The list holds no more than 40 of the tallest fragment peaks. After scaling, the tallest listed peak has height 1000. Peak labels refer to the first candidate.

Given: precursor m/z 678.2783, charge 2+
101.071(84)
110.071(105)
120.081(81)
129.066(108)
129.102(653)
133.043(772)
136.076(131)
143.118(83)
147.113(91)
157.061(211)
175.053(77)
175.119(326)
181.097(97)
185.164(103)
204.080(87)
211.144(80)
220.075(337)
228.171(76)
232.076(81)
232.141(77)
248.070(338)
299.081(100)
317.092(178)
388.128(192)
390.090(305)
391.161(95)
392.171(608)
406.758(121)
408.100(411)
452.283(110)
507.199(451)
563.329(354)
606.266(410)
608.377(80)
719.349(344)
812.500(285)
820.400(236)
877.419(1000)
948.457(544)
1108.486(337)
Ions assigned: 175.119 is y1 +R | 232.141 is y2 +G | 392.171 is y3 +C(+57.02) | 507.199 is y4 +D | 606.266 is y5 +V | 719.349 is y6 +L | 820.400 is y7 +T | 877.419 is y8 +G | 948.457 is y9 +A | 1108.486 is y10 +C(+57.02) | 248.070 is b2 +C(+57.02)S | 408.100 is b3 +C(+57.02) | 390.090 is b3-H2O | 133.043 is a1 | 220.075 is a2 | 101.071 is internal AG-CO | 129.066 is internal AG | 204.080 is internal C(+57.02)A-CO | 232.076 is internal C(+57.02)A
Possible peptides: {"C(+57.02)SC(+57.02)AGTLVDC(+57.02)GR": "very strong, 99%"}
Mods: carbamidomethylation on C1, carbamidomethylation on C3 and carbamidomethylation on C10
Calculated mass: 1354.5428 Da
Precursor mass error: -0.5 ppm
Intensity explained: 67%
Bond coverage: 10 of 11
Protein match: Platelet glycoprotein Ib beta chain (GP1BB, P13224)
Residues: 30-41

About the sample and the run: Source organism: Homo sapiens. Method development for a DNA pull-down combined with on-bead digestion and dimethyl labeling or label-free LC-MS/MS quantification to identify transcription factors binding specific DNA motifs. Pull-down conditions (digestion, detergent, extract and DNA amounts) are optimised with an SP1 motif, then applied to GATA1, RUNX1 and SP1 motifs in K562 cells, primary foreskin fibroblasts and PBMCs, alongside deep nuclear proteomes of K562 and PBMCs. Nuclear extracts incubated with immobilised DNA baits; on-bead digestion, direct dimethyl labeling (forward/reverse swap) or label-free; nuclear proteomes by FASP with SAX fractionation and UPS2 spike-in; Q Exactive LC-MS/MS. Conditions of this sample: material: peripheral blood mononuclear cell nuclear extract; treatment: none (nuclear proteome); extract: nuclear extract, FASP digest; method: label-free, SAX fractionation; fraction: SAX pH 11. Fragmentation was carried out by HCD.